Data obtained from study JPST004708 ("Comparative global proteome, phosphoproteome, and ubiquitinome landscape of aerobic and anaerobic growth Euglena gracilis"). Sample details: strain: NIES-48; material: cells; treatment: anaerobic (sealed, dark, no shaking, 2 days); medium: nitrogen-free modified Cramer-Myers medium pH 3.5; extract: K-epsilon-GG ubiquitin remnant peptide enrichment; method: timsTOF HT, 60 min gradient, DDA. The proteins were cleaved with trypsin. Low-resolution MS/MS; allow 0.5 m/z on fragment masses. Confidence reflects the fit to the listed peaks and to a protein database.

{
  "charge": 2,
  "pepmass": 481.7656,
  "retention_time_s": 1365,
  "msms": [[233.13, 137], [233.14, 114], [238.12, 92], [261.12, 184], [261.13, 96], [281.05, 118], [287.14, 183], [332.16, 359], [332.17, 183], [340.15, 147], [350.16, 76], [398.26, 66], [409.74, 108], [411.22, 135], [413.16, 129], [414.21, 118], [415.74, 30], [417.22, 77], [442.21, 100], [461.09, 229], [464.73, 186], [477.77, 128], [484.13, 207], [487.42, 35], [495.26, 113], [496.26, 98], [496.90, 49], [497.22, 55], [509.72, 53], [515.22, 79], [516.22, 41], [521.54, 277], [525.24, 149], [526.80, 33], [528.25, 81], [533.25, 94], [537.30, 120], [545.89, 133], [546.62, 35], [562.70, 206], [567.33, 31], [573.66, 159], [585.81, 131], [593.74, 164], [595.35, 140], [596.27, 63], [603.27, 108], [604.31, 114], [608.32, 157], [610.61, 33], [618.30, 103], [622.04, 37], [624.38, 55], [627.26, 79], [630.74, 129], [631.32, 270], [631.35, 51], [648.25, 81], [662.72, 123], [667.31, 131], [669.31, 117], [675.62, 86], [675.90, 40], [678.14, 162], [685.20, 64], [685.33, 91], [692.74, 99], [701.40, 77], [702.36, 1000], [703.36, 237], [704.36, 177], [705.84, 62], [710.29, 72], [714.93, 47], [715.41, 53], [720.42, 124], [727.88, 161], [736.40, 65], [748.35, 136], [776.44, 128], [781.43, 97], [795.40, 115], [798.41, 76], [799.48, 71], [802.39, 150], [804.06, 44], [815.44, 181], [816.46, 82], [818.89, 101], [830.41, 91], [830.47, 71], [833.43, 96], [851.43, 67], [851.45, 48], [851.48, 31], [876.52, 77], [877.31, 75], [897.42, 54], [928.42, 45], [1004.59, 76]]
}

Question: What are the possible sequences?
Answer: FLAVDGVNK (prob. 99%)

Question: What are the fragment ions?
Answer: 702.36: y7, 332.16: b3, 631.32: y6, 703.36: y7 M+1, 261.12: y2 or b2, 815.44: y8, 233.13: a2, 603.27: b6, 528.25: b5-H2O, 515.22: y5-NH3, 417.22: y4

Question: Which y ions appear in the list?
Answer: y4, y6, y7 and y8.

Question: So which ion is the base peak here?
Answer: m/z 702.36 = y7; the last 7 residues (AVDGVNK), charge 1+.